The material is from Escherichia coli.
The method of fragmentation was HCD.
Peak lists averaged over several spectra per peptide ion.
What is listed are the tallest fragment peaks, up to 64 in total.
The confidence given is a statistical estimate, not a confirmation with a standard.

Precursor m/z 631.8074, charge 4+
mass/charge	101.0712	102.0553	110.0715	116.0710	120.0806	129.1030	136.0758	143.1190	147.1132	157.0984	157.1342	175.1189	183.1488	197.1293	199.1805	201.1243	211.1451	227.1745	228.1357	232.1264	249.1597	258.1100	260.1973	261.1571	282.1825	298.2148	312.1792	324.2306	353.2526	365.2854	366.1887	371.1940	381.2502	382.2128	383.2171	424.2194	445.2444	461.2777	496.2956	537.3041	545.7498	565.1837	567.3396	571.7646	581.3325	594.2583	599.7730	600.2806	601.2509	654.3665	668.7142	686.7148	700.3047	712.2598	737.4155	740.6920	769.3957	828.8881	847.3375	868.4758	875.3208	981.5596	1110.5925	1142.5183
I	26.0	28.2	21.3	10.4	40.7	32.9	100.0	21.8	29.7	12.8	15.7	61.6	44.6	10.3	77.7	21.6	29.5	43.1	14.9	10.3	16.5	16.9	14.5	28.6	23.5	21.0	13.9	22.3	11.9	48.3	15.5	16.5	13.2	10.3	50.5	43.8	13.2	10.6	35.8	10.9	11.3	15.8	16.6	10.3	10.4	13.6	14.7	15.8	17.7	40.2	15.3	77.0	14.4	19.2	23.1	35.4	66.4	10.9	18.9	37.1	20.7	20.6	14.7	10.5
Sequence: SGPGDEFYLQAVQELVDSALAHR and a sodium ion in place of a proton (+21.982 Da), position not fixed by the fragments
ID confidence: confident, 99%
Next best: -
Marked peaks: 101.0712 (imm Q); 102.0553 (imm E); 110.0715 (imm H); 120.0806 (imm F); 136.0758 (imm Y); 175.1189 (y1); 312.1792 (y2); 366.1887 (y3-NH3); 371.1940 (internal QEL); 383.2171 (y3); 424.2194 (internal FYL); 496.2956 (y4); 565.1837 (b6); 567.3396 (y5); 654.3665 (y6); 712.2598 (b7); 769.3957 (y7); 847.3375 (a8); 868.4758 (y8); 875.3208 (b8); 981.5596 (y9); 1110.5925 (y10)